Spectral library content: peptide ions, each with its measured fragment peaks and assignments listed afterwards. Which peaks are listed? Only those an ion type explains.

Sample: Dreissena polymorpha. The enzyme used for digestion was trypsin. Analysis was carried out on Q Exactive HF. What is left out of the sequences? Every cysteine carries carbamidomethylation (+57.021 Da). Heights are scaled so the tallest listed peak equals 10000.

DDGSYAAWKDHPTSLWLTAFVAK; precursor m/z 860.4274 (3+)
200.14 : 4567 y2-H2O
201.12 : 2416 y2-NH3
203.07 : 5214 a2
218.15 : 9921 y2
231.06 : 10000 b2
288.08 : 6227 b3
317.22 : 2193 y3
318.18 : 1695 internal AFV
347.12 : 1367 a4
357.10 : 8229 b4-H2O
375.11 : 6021 b4
464.29 : 2467 y4
535.32 : 1572 y5
636.37 : 6163 y6
749.45 : 5071 y7
857.46 : 1522 y15 2+
935.54 : 8623 y8
986.03 : 2268 y17 2+
986.53 : 4427 y17 2+ 13C
1135.65 : 2225 y10
1333.74 : 5111 y12
Probability: 99%

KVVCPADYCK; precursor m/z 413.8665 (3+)
129.10 : 10000 y1-H2O
130.09 : 1927 y1-NH3
133.04 : 6587 C(cam) immonium
136.08 : 5698 Y immonium
147.11 : 3318 y1
244.14 : 818 b4 2+
284.12 : 729 internal PAD
289.13 : 832 y2-H2O
290.12 : 764 y2-NH3
307.14 : 5605 y2
327.24 : 1715 b3
439.13 : 643 internal DYC
459.28 : 921 a4
487.27 : 7964 b4
585.23 : 5591 y4
656.27 : 1042 y5
Probability: 99%

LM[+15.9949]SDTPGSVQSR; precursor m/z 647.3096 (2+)
175.12 : 1154 y1
197.13 : 630 b2-CH4SO
235.08 : 687 internal M[+15.9949]S
261.13 : 3752 b2
262.15 : 540 y2
348.16 : 505 b3
350.10 : 398 internal M[+15.9949]SD
365.70 : 458 y7 2+
451.15 : 577 internal M[+15.9949]SDT
463.19 : 336 b4
615.31 : 417 prec-CH4SO 2+
633.33 : 1136 y6
713.36 : 433 y7-NH3
730.38 : 10000 y7
831.43 : 4353 y8
946.45 : 1327 y9
1015.49 : 648 y10-H2O
1033.49 : 6596 y10
Probability: 99%

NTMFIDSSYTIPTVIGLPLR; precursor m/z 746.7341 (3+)
171.11 : 355 internal IG
175.12 : 1422 y1
181.10 : 1301 internal PT-H2O
185.17 : 359 internal VI-CO
188.10 : 542 a2
198.09 : 438 b2-H2O
199.11 : 623 internal PT
201.12 : 912 internal TV
211.15 : 361 internal IP
213.16 : 324 internal VI
216.10 : 1903 b2
280.17 : 539 internal PTV-H2O
298.18 : 585 internal PTV
329.13 : 442 b3-H2O
347.14 : 1050 b3
368.23 : 511 y3-NH3
385.26 : 1027 y3
483.31 : 572 y9 2+
494.21 : 516 b4
498.34 : 336 y4
555.36 : 3677 y5
668.44 : 2739 y6
767.51 : 1534 y7
868.56 : 1427 y8
947.60 : 490 y9-H2O
965.62 : 10000 y9
Probability: 99%